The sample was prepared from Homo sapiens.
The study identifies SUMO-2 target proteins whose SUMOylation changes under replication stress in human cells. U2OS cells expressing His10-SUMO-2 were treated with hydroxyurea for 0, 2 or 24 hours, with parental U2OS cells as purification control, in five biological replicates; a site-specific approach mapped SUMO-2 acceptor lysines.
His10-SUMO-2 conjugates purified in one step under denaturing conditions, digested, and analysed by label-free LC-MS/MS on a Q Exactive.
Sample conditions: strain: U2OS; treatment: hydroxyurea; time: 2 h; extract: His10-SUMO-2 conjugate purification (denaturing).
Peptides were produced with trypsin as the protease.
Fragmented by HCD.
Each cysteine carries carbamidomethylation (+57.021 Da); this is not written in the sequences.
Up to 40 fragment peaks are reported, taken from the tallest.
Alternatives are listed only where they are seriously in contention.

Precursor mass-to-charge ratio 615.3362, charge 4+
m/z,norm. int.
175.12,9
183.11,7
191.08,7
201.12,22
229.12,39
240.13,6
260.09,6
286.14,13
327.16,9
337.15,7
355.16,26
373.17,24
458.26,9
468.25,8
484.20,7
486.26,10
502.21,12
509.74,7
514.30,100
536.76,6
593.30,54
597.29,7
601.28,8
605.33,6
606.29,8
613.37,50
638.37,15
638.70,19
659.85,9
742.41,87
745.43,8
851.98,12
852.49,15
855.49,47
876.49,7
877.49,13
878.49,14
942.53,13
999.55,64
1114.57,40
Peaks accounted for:
175.12	y1
514.30	y4
613.37	y5
742.41	y6
855.49	y7
942.53	y8
999.55	y9
1114.57	y10
605.33	y11-H2O^2
877.49	y15-H2O^2
183.11	int SL-H2O
201.12	int SL
229.12	int LD
260.09	int DGS
286.14	int IDG
373.17	int IDGS
Leading candidate: LTPFLDPRYKIDGSLEVPLER, 90%
Modifications: none | Molecular formula: C113H180N28O33 | Precursor mass error: -4.5 ppm | Explained intensity: 65% | Bond coverage: 8 of 20 | Organism: Homo sapiens | Precursor neutral mass: 2457.316 Da | Order taken from the database: L1-I11, P18-E20